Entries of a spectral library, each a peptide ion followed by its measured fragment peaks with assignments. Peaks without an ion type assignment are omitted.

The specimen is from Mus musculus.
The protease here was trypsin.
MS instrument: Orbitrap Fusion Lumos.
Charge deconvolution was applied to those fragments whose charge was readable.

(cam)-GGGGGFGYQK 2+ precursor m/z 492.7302
Mz 120.08 rel 28 label immonium F
Mz 129.10 rel 71 label y1-H2O
Mz 130.09 rel 24 label y1-NH3
Mz 136.08 rel 41 label immonium Y
Mz 144.08 rel 64 label a2
Mz 147.11 rel 44 label y1
Mz 172.07 rel 71 label b2
Mz 257.16 rel 30 label y2-H2O
Mz 258.15 rel 46 label y2-NH3
Mz 275.17 rel 23 label y2
Mz 495.26 rel 100 label y4
Mz 642.32 rel 48 label y5
Mz 699.35 rel 51 label y6
Mz 756.37 rel 63 label y7
Mz 813.39 rel 79 label y8
Mz 870.41 rel 33 label y9
Posterior probability: 90%

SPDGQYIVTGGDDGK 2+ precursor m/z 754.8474
Mz 129.10 rel 28 label y1-H2O
Mz 136.08 rel 26 label immonium Y
Mz 157.10 rel 28 label a2
Mz 204.13 rel 21 label y2
Mz 319.16 rel 29 label y3
Mz 548.23 rel 56 label y6
Mz 648.26 rel 21 label b6
Mz 649.27 rel 100 label y7
Mz 711.34 rel 20 label y14++
Mz 748.34 rel 65 label y8
Mz 861.42 rel 69 label y9
Mz 1024.48 rel 64 label y10
Mz 1209.56 rel 27 label y12
Mz 1324.60 rel 26 label y13
Posterior probability: 99%

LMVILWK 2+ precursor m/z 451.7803
Mz 129.10 rel 6 label y1-H2O
Mz 147.11 rel 20 label y1
Mz 159.09 rel 31 label immonium W
Mz 185.16 rel 15 label int VI-CO
Mz 203.12 rel 9 label int MV-CO
Mz 213.16 rel 38 label int VI
Mz 217.14 rel 100 label a2
Mz 231.12 rel 16 label int MV
Mz 245.13 rel 38 label b2
Mz 272.18 rel 9 label int LW-CO
Mz 300.17 rel 17 label int LW
Mz 315.18 rel 7 label y2-H2O
Mz 316.17 rel 12 label y2-NH3
Mz 326.24 rel 30 label int VIL
Mz 333.19 rel 99 label y2
Mz 344.20 rel 26 label b3
Mz 446.28 rel 52 label y3
Mz 457.28 rel 8 label b4
Mz 512.32 rel 7 label int VILW
Mz 559.36 rel 32 label y4
Mz 658.43 rel 81 label y5
Mz 789.47 rel 32 label y6
Posterior probability: 99%

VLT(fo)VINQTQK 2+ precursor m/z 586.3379
Mz 129.10 rel 7 label y1-H2O
Mz 147.11 rel 10 label y1
Mz 185.16 rel 100 label a2
Mz 213.16 rel 44 label b2
Mz 228.13 rel 5 label int IN
Mz 230.11 rel 6 label int QT
Mz 243.11 rel 11 label int NQ
Mz 257.16 rel 6 label y2-H2O
Mz 258.15 rel 7 label y2-NH3
Mz 275.17 rel 7 label y2
Mz 324.19 rel 9 label b3-H2O
Mz 342.20 rel 23 label b3
Mz 376.22 rel 27 label y3
Mz 487.25 rel 8 label y4-NH3
Mz 504.28 rel 12 label y4
Mz 601.30 rel 10 label y5-NH3
Mz 618.32 rel 51 label y5
Mz 714.38 rel 6 label y6-NH3
Mz 731.41 rel 55 label y6
Mz 830.47 rel 25 label y7
Mz 941.50 rel 91 label y8-H2O
Mz 959.51 rel 26 label y8
Mz 1072.60 rel 17 label y9
Posterior probability: 90%